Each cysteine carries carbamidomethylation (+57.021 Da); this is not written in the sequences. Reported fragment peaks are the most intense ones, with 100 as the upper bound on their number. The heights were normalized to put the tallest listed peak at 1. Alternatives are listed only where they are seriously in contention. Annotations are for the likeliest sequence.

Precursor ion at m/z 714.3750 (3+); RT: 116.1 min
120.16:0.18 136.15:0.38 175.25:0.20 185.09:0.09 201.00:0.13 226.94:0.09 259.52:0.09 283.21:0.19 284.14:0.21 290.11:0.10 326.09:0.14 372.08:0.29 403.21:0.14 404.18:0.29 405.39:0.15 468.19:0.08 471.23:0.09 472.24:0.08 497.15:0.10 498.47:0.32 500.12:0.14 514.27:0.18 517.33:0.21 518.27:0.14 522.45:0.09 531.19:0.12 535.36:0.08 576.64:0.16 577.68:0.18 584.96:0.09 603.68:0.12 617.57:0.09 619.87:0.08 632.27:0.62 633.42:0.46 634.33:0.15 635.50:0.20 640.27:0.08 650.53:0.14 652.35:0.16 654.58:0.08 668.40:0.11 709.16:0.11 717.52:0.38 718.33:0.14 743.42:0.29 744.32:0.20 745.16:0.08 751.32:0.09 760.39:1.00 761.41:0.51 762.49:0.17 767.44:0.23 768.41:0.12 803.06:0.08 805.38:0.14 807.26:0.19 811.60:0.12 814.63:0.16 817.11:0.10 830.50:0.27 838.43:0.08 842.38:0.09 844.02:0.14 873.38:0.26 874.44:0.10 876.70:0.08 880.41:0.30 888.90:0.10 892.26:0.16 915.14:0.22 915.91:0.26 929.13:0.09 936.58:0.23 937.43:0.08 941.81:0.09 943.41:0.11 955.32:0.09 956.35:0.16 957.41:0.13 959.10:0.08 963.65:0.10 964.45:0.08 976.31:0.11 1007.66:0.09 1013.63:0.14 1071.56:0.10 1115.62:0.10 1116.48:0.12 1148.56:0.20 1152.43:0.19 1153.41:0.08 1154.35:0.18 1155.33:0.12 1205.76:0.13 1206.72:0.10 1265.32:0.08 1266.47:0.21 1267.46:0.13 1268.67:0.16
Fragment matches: 175.25 is y1, 652.35 is y5, 767.44 is y6, 880.41 is y7, 1205.76 is y10, 603.68 is y10 2+, 805.38 is b7, 936.58 is b8, 517.33 is b9 2+, 1148.56 is b10, 717.52 is y12-H2O 2+, 120.16 is F immonium, 768.41 is y6 13C, 937.43 is b8 13C, 1206.72 is y10 13C
Rank 1: KFDVSIDMPDLLDINHLR
How sure: secure, 99%
Modifications: none
Chemical formula: C95H153N25O29S
Theoretical neutral mass: 2140.0987 Da
Error: +2.1 ppm
From protein: Ubiquitin carboxyl-terminal hydrolase 13 (USP13, Q92995)
Residues: 598-615
Taxon: Homo sapiens

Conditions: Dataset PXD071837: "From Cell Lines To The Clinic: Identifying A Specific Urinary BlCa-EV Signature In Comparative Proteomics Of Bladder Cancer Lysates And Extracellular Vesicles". Sample species: Homo sapiens. Enzyme used for proteolysis: trypsin. Instrument: Orbitrap Eclipse (fragmentation by HCD). Low-resolution MS/MS; allow 0.5 m/z on fragment masses.